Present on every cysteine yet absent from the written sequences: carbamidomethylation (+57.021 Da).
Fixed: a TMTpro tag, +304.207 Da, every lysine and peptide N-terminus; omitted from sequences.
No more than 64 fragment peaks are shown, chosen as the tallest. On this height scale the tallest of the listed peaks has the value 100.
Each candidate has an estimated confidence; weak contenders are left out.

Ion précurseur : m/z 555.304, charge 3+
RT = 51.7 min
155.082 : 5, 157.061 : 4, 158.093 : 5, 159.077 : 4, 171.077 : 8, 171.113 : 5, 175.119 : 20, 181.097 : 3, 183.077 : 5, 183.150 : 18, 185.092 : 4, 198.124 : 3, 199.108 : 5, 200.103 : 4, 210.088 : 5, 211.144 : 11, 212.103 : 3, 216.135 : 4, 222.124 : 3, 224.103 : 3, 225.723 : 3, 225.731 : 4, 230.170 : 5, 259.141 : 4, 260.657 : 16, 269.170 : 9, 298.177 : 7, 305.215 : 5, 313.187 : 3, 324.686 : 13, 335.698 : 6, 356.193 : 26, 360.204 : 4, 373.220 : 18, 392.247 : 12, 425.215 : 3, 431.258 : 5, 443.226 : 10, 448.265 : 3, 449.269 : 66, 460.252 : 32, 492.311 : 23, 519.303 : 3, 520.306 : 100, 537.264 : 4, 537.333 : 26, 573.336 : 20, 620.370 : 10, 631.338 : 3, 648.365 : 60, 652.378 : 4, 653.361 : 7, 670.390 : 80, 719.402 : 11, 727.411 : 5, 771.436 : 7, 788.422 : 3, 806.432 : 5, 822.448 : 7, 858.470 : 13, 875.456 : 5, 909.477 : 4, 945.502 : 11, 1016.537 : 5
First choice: SGAQASSTPLSPTR, near certain, 99%
Mods: only the fixed ones
Chemical formula: C63[13C]7H119N19[15N]2O25
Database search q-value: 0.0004
From protein: Prelamin-A/C (Lmna, P48679)
Position in protein: 12-25
Stretches of unproven order: P12-T13
Marked peaks: 158.093 y1-NH3 | 159.077 int(AS) | 171.113 int(TP-CO) | 175.119 y1 | 181.097 int(TP-H2O) | 183.150 int(PL-CO) | 185.092 int(SP) | 199.108 int(TP) | 200.103 int(AQ) | 211.144 int(PL) | 259.141 y2-NH3 | 298.177 int(PLS) | 305.215 cleaved tag | 335.698 y6 2+ | 356.193 y3-NH3 | 373.220 y3 | 392.247 b1 | 431.258 b2-H2O | 443.226 y4-NH3 | 449.269 b2 | 460.252 y4 | 492.311 a3 | 520.306 b3 | 573.336 y5 | 620.370 a4 | 631.338 b4-NH3 | 648.365 b4 | 652.378 y6-H2O | 653.361 y6-NH3 | 670.390 y6 | 719.402 b5 | 771.436 y7 | 788.422 b6-H2O | 806.432 b6 | 858.470 y8 | 875.456 b7-H2O | 945.502 y9 | 1016.537 y10

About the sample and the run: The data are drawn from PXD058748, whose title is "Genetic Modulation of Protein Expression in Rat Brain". The sample analysed here came from Rattus norvegicus. Enzyme used for proteolysis: trypsin. Instrument used: Orbitrap Fusion. Fragmentation used: HCD.